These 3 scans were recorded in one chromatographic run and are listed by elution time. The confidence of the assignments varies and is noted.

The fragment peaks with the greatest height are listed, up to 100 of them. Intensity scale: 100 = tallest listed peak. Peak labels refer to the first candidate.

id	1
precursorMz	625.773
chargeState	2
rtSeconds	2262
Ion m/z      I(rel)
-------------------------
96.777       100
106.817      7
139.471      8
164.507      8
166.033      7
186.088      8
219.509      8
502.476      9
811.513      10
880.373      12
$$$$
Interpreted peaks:
* 880.373 = y(7)+
* 186.088 = b(2)+ +NA
First choice: NAGQTC[Carbamidomethyl]VC[Carbamidomethyl]ANR (60%)
Neutral mass: 1249.531 Da

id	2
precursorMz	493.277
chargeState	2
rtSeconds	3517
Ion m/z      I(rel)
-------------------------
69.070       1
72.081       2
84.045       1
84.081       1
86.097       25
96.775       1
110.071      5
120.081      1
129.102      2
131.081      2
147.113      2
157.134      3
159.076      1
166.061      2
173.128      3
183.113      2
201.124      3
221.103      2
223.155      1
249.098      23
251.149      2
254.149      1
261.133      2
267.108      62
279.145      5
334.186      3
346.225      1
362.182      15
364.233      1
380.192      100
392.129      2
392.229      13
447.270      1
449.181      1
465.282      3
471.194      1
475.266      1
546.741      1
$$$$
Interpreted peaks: -
First choice: no peptide assigned
Neutral mass: 984.539 Da

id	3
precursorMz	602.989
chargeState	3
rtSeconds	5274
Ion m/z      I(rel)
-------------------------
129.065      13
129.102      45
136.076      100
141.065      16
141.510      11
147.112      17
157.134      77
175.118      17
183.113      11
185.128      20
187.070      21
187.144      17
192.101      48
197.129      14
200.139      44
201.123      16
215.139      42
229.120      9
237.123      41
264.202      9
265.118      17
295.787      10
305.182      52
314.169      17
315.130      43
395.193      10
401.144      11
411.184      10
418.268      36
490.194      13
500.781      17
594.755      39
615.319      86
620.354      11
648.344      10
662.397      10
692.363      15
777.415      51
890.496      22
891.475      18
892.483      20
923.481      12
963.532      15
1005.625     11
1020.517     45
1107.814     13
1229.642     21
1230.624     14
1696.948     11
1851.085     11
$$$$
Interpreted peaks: -
First choice: no confident match
Neutral mass: 1805.945 Da

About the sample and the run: Species in the dataset: Escherichia coli and Bacillus subtilis subsp. subtilis 6051-HGW. The sample: strain: K12; material: cells; medium: M9 minimal medium with glucose; treatment: glucose-2-13C labeling; dose: 0% 13C2 glucose (natural abundance). The digest was prepared with trypsin. MS instrument: Q Exactive Plus | fragmentation: HCD.